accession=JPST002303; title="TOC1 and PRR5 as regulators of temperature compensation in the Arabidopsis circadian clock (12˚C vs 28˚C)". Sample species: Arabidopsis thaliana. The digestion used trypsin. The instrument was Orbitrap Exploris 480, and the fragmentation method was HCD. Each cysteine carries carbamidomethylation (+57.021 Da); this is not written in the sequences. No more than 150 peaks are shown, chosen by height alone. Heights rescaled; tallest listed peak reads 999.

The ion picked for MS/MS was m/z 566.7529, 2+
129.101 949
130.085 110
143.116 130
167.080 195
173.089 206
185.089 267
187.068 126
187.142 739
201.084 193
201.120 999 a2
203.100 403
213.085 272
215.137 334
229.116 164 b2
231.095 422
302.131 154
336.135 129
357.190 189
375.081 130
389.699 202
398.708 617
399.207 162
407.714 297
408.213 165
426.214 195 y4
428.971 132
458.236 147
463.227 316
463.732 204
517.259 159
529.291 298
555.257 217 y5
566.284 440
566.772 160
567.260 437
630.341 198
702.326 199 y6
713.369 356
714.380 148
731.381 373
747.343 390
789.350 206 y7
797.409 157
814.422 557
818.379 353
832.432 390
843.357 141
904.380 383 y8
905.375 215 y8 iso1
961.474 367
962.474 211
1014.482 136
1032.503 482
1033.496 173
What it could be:
1. DLDSFEGHGR: 0.99
Modifications: none | Elemental formula: C47H69N15O18 | Calculated mass: 1131.4945 Da | Mass error: -2.9 ppm | Bond coverage: 5 of 9 | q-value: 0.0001 | Measured neutral mass: 1131.491 Da | Residues the ladder does not order: D1-L2, G7-R10